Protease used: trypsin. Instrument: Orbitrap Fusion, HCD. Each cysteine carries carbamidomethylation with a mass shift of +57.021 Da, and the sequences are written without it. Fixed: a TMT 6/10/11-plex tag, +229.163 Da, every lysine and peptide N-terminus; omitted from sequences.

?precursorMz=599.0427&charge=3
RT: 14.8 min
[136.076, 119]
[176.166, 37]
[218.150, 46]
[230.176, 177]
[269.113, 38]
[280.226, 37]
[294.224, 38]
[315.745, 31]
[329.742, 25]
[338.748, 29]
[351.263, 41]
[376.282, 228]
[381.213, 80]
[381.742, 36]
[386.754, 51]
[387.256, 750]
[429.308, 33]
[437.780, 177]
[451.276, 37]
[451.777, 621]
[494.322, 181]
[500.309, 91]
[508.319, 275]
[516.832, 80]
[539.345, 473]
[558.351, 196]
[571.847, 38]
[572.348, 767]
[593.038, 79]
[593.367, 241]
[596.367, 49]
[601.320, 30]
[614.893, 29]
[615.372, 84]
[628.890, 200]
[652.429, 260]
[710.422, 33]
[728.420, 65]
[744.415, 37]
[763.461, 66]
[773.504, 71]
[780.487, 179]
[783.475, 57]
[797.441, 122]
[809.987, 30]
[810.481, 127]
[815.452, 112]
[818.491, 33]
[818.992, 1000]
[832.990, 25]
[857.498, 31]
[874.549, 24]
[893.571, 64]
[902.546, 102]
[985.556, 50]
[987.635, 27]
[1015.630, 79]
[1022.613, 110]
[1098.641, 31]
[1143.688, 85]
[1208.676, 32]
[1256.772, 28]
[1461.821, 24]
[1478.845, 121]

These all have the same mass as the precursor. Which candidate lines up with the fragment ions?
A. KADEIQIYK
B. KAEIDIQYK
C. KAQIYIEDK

Option: A; peptide: KADEIQIYK. b and y ions matched in the spectrum: 19 for A, 10 for B and 4 for C.

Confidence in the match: 0.99
Assignments: Y immonium = 136.076, b_1(2+) = 294.224, b_2(2+) = 329.742, y_1 = 376.282, b_3(2+) = 387.256, b_4(2+) = 451.777, b_5(2+) = 508.319, y_2 = 539.345, b_6(2+) = 572.348, prec-H2O(3+) = 593.038, prec-NH3(3+) = 593.367, b_7(2+) = 628.890, y_3 = 652.429, b_8(2+) = 710.422, y_4-NH3 = 763.461, b_3 = 773.504, y_4 = 780.487, a_4 = 874.549, y_5 = 893.571, b_4 = 902.546, a_5 = 987.635, b_5 = 1015.630, y_6 = 1022.613, b_6 = 1143.688, y_8 = 1208.676, b_7 = 1256.772